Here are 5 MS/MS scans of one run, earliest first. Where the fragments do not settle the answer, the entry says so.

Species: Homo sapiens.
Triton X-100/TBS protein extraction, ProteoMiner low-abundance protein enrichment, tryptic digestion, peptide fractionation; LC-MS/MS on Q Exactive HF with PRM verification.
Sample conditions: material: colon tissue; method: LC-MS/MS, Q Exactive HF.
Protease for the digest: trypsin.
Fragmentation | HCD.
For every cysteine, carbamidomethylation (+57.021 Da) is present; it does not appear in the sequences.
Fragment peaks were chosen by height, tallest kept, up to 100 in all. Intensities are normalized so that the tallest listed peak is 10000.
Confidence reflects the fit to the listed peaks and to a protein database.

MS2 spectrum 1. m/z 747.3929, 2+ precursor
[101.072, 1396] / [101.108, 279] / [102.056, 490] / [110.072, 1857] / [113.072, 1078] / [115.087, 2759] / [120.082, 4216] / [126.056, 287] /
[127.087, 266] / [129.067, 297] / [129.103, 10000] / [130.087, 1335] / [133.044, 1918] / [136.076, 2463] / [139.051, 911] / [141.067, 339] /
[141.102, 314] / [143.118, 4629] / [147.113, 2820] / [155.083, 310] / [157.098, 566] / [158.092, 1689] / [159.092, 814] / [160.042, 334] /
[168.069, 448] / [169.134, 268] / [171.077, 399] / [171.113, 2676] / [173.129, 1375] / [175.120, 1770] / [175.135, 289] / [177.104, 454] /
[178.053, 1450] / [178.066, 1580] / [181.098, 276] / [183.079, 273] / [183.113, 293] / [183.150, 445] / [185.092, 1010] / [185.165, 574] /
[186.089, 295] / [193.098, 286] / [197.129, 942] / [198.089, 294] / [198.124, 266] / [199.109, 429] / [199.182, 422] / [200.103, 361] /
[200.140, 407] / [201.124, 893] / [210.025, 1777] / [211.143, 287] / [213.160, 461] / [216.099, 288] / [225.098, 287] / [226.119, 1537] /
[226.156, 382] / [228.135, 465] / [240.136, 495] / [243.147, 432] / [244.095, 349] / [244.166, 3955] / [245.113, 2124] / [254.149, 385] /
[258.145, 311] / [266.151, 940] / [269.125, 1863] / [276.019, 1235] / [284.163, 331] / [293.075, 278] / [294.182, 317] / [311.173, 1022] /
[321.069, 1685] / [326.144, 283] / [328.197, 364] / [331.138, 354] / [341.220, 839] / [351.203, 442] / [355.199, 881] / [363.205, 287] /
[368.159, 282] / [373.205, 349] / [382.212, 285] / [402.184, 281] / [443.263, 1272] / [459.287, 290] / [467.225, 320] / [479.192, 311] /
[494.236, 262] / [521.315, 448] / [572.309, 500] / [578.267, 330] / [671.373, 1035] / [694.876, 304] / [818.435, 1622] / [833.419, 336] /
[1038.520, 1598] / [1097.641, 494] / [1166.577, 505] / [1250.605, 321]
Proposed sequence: GLR(+0.98)QGYFVEAQPK
Confidence: likely, 75%
Also possible: GLRQ(+0.98)GYFVEAQPK (long shot, 20%)
Positional isomers that this scan does not fully resolve.
Peak identities (best match):
129.10	y1-18
143.12	a2
120.08	imm(F)
244.17	y2
147.11	y1
171.11	b2
136.08	imm(Y)
818.44	y7
1038.52	y9
101.07	imm(Q)
130.09	y1-17
443.26	y4
671.37	y6
311.17	b3-17
355.20	y3-17
1166.58	y10
572.31	y5
102.06	imm(E)
226.16	y2-18
328.20	b3
1250.61	b11
368.16	internal GYF
101.11	imm(K)

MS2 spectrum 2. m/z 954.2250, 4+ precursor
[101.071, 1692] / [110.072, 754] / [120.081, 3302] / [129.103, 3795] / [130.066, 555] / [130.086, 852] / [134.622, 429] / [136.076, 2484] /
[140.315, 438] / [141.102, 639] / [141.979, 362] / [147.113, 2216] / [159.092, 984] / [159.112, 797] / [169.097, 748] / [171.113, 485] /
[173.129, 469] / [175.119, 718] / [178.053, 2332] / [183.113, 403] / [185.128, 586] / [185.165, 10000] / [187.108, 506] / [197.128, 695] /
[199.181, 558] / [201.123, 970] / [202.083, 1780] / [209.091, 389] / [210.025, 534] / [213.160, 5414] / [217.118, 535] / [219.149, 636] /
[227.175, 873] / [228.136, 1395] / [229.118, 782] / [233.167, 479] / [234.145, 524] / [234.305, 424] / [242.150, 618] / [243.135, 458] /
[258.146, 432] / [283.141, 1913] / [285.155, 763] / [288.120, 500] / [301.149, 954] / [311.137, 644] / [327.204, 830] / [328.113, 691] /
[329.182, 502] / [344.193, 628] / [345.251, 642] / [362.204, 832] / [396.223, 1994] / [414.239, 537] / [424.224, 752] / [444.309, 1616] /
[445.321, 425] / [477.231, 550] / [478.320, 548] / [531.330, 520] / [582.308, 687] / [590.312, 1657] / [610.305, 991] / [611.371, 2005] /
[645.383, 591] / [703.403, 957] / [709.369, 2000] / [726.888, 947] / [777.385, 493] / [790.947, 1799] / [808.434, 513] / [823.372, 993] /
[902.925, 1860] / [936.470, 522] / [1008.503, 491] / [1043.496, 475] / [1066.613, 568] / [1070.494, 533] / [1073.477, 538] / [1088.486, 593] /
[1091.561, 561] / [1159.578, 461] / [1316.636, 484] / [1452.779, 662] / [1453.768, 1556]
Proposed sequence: VINSVEESVLLYCHSSEGNKDPSSDLHLLLDQSK at M+1
Confidence: very likely, 90%
Peak identities:
185.17	a2
213.16	b2
129.10	y1-18
136.08	imm(Y)
147.11	y1
396.22	b4-18
283.14	internal NSV-18
101.07	imm(Q)
590.31	y5
703.40	y6
301.15	internal NSV
726.89	y13(2+)
130.09	y1-17
362.20	y3
327.20	b3
110.07	imm(H)
1452.78	y13
344.19	y3-18
1066.61	y9
477.23	y4
414.24	b4
217.12	y2-17
234.15	y2
1316.64	b24(2+)

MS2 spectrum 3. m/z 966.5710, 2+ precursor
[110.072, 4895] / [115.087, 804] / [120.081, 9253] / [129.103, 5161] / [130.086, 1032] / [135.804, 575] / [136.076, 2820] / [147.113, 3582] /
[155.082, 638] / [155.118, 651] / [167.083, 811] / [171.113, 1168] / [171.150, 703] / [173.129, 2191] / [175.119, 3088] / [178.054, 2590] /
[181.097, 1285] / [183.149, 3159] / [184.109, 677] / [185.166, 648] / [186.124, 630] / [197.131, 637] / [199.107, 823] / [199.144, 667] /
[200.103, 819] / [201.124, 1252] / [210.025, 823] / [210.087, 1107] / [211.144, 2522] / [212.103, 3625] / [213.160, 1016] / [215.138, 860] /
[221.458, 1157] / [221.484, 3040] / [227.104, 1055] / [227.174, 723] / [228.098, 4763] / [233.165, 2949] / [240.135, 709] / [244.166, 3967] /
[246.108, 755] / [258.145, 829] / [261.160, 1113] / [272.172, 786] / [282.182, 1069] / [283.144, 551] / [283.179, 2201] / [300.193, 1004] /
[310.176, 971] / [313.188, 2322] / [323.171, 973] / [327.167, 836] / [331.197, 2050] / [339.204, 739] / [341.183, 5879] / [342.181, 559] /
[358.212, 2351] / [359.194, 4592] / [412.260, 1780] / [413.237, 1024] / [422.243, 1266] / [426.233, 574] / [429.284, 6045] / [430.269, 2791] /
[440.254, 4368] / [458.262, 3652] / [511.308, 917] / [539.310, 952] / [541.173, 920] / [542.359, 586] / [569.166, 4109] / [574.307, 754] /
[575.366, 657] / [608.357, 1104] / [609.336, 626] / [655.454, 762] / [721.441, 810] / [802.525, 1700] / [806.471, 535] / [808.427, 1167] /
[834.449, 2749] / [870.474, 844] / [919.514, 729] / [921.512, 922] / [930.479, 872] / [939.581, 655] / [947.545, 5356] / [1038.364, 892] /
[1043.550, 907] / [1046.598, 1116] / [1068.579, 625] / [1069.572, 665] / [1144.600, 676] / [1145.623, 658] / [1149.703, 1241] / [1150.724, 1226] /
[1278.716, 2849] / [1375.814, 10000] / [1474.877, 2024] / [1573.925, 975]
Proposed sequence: GTSIVVPEPLHFLLPGKK
Confidence: near certain, 99%
Peak identities:
1375.81	y12
120.08	imm(F)
429.28	y4
341.18	b4-18
129.10	y1-18
110.07	imm(H)
228.10	b3-18
359.19	b4
440.25	b5-18
458.26	b5
147.11	y1
430.27	a5
283.18	internal PGK
331.20	a4
1474.88	y13
412.26	y4-17
802.53	y7
1149.70	y10
608.36	internal PLHFL
282.18	internal SIV-18
130.09	y1-17
300.19	internal SIV
1573.93	y14
539.31	b6-18
511.31	internal LHFL
721.44	internal PLHFLL
655.45	y6
246.11	b3
575.37	y10(2+)
939.58	y8
542.36	y5

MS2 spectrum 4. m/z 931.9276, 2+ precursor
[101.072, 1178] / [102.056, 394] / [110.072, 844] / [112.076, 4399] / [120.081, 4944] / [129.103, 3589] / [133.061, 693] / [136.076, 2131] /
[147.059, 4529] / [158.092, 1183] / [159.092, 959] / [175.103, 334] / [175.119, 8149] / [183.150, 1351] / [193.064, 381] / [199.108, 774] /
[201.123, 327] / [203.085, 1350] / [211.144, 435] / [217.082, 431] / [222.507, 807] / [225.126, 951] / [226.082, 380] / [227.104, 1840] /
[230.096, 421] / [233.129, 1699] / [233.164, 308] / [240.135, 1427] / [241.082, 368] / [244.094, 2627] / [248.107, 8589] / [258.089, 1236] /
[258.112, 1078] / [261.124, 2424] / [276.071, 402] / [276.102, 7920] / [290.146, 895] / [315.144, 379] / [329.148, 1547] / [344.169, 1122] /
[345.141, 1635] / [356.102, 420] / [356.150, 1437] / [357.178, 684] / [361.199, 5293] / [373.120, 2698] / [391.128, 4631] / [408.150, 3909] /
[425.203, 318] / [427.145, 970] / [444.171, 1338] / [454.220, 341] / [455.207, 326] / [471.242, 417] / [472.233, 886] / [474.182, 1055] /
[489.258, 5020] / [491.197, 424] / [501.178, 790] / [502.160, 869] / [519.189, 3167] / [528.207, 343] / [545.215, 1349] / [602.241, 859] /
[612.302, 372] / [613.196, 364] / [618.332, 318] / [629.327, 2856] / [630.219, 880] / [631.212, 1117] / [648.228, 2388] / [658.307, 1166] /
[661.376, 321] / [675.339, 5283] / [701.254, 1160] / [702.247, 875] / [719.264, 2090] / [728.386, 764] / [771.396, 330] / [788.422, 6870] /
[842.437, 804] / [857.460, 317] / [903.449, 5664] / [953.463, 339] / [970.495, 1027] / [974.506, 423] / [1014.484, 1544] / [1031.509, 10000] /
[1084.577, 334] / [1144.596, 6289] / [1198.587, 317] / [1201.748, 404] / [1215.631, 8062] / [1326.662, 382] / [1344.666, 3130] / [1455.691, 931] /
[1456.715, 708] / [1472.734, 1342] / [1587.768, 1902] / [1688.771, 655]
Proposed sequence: (+43.01)-MTDQEAIQDLWQWR
Confidence: near certain, 99%
Peak identities:
1031.51	y7
248.11	a2
175.12	y1
1215.63	y9
276.10	b2
788.42	y5
1144.60	y8
903.45	y6
361.20	y2
675.34	y4
489.26	y3
391.13	b3
147.06	a1
519.19	b4
1344.67	y10
373.12	b3-18
244.09	internal DQ
648.23	b5
719.26	b6
1587.77	y12
345.14	internal TDQ
329.15	internal QEA
1014.48	y7-17
1472.73	y11
444.17	internal DQEA
258.09	b2-18
158.09	y1-17
101.07	imm(Q)
658.31	y4-17
701.25	b6-18
344.17	y2-17
474.18	internal TDQE
159.09	imm(W)
1455.69	y11-17
472.23	y3-17
630.22	b5-18
702.25	b6-17
502.16	b4-17
501.18	b4-18
357.18	internal IQD
217.08	internal TD
102.06	imm(E)
1326.66	y10-18
315.14	internal WQ
771.40	y5-17

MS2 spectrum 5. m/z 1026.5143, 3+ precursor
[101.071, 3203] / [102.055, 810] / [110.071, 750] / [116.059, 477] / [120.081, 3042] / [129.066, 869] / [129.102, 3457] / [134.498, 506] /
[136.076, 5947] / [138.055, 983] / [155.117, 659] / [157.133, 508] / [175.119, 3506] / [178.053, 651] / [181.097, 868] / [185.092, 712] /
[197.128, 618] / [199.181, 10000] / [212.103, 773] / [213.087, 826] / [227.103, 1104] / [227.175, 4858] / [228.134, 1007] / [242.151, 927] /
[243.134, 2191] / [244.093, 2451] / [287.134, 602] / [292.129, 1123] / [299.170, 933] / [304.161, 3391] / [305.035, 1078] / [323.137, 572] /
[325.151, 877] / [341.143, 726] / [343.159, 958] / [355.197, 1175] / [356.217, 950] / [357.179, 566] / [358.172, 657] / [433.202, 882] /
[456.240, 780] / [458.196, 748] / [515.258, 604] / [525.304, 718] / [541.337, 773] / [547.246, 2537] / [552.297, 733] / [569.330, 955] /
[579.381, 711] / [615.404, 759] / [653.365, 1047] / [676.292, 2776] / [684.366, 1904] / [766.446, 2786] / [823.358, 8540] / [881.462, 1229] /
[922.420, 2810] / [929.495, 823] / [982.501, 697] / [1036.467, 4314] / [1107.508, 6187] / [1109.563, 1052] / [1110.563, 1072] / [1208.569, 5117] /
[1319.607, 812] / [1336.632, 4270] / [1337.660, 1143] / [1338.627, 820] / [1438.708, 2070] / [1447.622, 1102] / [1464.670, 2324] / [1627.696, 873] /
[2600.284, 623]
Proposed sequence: LIENVDPEKAVQLYQQTANVFENEER at M+1
Confidence: very likely, 90%
Peak identities:
199.18	a2
823.36	y6
1107.51	y9
136.08	imm(Y)
1208.57	y10
227.18	b2
1036.47	y8
175.12	y1
304.16	y2
101.07	imm(Q)
120.08	imm(F)
922.42	y7
676.29	y5
547.25	y4
244.09	internal EN
1464.67	y12
243.13	internal IE
684.37	b6
355.20	internal PEK
292.13	internal YQ
227.10	internal PE
1447.62	y12-17
653.37	internal PEKAVQ
228.13	internal VQ
343.16	internal ENV
569.33	b5
356.22	b3
299.17	internal AVQ
242.15	internal QL
433.20	y3
325.15	internal ENV-18
213.09	internal DP
102.06	imm(E)
541.34	a5
552.30	b5-17
525.30	internal PEKAV
185.09	internal DP-28
358.17	internal QQT
287.13	y2-17
357.18	internal IEN